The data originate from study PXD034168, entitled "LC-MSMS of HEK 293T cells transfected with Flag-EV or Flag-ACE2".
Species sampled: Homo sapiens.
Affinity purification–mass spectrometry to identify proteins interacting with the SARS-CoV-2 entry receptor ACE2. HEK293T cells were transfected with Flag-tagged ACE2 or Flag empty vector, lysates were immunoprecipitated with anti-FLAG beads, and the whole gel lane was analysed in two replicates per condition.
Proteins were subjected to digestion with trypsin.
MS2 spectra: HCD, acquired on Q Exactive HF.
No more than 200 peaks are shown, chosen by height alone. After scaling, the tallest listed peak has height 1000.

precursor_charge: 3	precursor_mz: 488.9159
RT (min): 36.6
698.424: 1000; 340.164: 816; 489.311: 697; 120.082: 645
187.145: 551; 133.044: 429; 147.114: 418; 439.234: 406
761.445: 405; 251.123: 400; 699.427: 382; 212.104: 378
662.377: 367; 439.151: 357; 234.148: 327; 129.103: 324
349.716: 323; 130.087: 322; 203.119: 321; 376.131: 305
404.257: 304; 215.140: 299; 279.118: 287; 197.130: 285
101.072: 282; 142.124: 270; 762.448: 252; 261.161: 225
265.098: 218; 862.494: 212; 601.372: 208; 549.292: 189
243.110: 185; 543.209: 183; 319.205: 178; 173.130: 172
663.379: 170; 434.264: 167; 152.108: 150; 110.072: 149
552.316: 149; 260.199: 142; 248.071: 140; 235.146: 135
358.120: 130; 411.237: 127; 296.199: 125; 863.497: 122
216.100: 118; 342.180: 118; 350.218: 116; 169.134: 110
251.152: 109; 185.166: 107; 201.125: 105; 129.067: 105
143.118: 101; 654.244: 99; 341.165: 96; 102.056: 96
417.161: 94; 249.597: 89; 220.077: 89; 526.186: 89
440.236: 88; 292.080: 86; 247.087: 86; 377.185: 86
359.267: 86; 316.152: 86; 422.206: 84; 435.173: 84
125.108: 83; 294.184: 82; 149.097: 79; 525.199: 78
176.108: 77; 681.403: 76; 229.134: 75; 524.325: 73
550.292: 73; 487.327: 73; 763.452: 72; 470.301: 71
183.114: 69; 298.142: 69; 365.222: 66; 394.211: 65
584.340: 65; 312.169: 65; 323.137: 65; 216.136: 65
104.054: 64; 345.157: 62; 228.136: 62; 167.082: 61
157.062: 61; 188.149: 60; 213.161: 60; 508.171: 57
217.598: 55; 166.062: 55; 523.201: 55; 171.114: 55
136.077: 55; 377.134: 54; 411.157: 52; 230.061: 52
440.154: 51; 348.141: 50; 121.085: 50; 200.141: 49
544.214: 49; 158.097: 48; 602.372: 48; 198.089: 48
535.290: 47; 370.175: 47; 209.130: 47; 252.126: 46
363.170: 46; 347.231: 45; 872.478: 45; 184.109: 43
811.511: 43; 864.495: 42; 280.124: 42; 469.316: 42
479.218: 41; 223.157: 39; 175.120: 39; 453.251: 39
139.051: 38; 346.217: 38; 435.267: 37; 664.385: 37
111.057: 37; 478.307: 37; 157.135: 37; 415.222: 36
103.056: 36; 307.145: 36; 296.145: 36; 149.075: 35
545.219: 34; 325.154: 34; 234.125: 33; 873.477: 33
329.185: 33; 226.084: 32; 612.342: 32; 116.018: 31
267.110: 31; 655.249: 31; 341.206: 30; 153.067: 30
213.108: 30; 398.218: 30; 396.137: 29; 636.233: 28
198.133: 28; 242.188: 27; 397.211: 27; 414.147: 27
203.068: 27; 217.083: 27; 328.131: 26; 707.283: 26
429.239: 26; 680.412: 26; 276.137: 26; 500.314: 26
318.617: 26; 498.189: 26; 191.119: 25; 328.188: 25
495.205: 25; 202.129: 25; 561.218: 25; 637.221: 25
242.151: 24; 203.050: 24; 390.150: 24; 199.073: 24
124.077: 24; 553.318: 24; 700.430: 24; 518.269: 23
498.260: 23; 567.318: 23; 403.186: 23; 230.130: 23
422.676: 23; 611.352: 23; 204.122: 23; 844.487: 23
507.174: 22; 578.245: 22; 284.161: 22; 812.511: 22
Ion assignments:
147.114 → y1
260.199 → y2
359.267 → y3
601.372 → y5
698.424 → y6
349.716 → y6²⁺
811.511 → y7
279.118 → b2
439.151 → b3
526.186 → b4
654.244 → b5
129.103 → y1-H2O
130.087 → y1-NH3
242.188 → y2-H2O
469.316 → y4-H2O
470.301 → y4-NH3
584.340 → y5-NH3
681.403 → y6-NH3
341.206 → y6-NH3²⁺
508.171 → b4-H2O
636.233 → b5-H2O
637.221 → b5-NH3
251.123 → a2
411.157 → a3
498.189 → a4
329.185 → SQL internal
340.164 → PNQ internal
342.180 → NQV internal
358.120 → C[Carbamidomethyl]SQ-H2O internal
376.131 → C[Carbamidomethyl]SQ internal
439.234 → PNQV internal
453.251 → QLPN internal
507.174 → MC[Carbamidomethyl]SQ internal
552.316 → PNQVL internal
101.072 → Imm-Q
104.054 → Imm-M
120.082 → Imm-F
133.044 → Imm-C(cam)
121.085 → Imm-F isotope
252.126 → a2 isotope
280.124 → b2 isotope
341.165 → PNQ internal isotope
350.218 → y6²⁺ isotope
377.134 → C[Carbamidomethyl]SQ internal isotope
440.154 → b3 isotope
440.236 → PNQV internal isotope
553.318 → PNQVL internal isotope
602.372 → y5 isotope
655.249 → b5 isotope
699.427 → y6 isotope
700.430 → y6 2nd isotope
812.511 → y7 isotope
Suggested sequence: FMC[Carbamidomethyl]SQLPNQVLK (0.99)
Mods: carbamidomethylation on C3
Molecular formula: C64H105N17O18S2
Calculated monoisotopic mass: 1463.7265 Da
Error: -0.4 ppm
Intensity explained: 41%
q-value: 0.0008
Species: Homo sapiens
Observed mass: 1463.726 Da
Residues whose order the peaks leave open: F1-M2, N8-Q9